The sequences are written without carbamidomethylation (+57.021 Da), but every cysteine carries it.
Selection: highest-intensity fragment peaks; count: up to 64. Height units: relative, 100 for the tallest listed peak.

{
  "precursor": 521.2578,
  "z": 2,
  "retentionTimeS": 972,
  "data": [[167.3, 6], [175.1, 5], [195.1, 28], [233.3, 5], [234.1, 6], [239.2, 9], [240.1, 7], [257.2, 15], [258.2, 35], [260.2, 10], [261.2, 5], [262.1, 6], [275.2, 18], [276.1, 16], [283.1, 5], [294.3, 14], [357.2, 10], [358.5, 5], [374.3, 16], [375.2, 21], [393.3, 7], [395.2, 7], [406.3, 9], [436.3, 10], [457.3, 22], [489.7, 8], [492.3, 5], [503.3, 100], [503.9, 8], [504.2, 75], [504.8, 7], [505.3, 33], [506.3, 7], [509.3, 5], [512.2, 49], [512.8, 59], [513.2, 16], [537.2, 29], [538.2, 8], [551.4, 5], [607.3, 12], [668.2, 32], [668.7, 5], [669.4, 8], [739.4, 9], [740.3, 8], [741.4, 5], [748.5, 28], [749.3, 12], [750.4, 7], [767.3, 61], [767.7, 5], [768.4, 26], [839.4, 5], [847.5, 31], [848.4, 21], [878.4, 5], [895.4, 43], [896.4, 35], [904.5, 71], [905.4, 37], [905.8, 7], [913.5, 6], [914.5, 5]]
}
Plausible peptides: {"HGVNEMVQK": "confident, 99%"}
Mods: none; Chemical formula: C43H72N14O14S; Theoretical neutral mass: 1040.5073 Da; Precursor mass error: -6.0 ppm; Bonds covered: 7 of 8; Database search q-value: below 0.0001; Protein match: UMP-CMP kinase (AB1Y20_000184, A0AB34K458); Protein positions: 12-20; Precursor neutral mass: 1040.501 Da
Interpreted peaks:
167.3	a2
195.1	b2
257.2	y2-H2O
258.2	y2-NH3
275.2	y2
294.3	b3
357.2	y3-NH3
374.3	y3
505.3	y4
506.3	y4 13C
509.3	a5
512.8	precursor-H2O^2+
537.2	b5
538.2	b5 13C
668.2	b6
748.5	y6
767.3	b7
847.5	y7
848.4	y7 13C
878.4	b8-NH3
895.4	b8
904.5	y8
905.4	y8 13C

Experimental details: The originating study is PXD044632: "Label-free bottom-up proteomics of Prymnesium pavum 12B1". Taxonomy: Prymnesium parvum. Sample details: strain: 12B1; material: lyophilized cell pellet; extract: tryptic peptides (urea/SDS lysate). Proteins were subjected to digestion with trypsin. MS2 spectra: CID, acquired on Orbitrap Fusion. Fragment masses are of low resolution, good to about 0.5 m/z.